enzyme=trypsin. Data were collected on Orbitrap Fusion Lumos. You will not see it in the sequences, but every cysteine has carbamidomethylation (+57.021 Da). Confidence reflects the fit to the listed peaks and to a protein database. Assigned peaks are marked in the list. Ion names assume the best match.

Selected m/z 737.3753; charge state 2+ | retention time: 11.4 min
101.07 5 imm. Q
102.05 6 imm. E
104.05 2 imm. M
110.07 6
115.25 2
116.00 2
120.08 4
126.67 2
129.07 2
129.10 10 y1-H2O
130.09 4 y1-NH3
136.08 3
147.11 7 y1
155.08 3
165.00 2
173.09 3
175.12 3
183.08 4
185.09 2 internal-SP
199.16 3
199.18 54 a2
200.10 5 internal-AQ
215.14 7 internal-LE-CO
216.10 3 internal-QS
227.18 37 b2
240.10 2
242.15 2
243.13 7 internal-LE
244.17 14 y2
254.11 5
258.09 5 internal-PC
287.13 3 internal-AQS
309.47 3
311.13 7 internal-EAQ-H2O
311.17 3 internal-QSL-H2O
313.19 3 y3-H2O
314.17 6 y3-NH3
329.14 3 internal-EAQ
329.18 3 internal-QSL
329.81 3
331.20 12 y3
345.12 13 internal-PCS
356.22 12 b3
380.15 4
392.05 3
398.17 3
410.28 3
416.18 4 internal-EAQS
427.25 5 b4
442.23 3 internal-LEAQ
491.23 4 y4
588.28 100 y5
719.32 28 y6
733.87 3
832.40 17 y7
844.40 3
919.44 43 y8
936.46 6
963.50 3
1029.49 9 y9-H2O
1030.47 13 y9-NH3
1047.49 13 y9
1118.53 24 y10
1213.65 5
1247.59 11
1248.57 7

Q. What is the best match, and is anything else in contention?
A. LLEAQSLMPCSPK
Match probability: 0.99

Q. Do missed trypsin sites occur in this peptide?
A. Count: 0.

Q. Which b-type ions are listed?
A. b2, b3 and b4.